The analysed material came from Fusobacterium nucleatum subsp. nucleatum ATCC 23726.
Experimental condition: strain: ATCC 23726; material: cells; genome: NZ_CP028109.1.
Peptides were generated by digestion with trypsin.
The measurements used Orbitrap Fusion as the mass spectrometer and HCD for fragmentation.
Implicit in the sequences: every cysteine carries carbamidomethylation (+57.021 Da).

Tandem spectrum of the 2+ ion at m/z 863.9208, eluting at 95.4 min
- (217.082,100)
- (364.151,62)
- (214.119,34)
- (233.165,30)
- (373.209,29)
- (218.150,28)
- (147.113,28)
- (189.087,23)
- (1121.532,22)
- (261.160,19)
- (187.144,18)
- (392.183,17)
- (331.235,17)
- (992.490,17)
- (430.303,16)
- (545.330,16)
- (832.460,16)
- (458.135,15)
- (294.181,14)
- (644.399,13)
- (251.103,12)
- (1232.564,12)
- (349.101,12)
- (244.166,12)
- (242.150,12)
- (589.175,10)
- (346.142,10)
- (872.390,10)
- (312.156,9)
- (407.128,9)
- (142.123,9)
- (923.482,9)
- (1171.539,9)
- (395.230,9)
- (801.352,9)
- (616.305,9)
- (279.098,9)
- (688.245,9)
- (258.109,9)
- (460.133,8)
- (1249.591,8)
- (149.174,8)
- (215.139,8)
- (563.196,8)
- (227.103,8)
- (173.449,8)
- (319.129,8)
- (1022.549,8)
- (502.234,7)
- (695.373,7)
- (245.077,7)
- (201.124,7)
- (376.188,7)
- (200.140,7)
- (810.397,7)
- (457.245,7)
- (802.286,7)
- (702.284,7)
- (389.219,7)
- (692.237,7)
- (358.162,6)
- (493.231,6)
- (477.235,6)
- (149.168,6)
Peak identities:
147.113  y1+
294.181  y2+
457.245  y3+
702.284  b7+
801.352  b8+
872.390  b9+
1171.539  b12+
Rank 1: TGAHDGYVALADVYFK 0.90
Modified residues: none
Formula: C80H115N19O24
Mass error: -5.3 ppm
Bond coverage: 7 of 15
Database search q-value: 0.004
From protein: Tetratricopeptide repeat protein (HMPREF0397_0968, D5RCN3)
Protein positions: 198-213
Probable second peptide in the scan: SEFLQECGMVDVIAK, 2+, precursor 863.42. Ions: b2+ 217.082, y2+ 218.150, y3+ 331.235, b3+ 364.151, y4+ 430.303, b4+ 477.235, y5+ 545.330, y6+ 644.399, y8+ 832.460, y9+ 992.490, y10+ 1121.532, y11+ 1249.591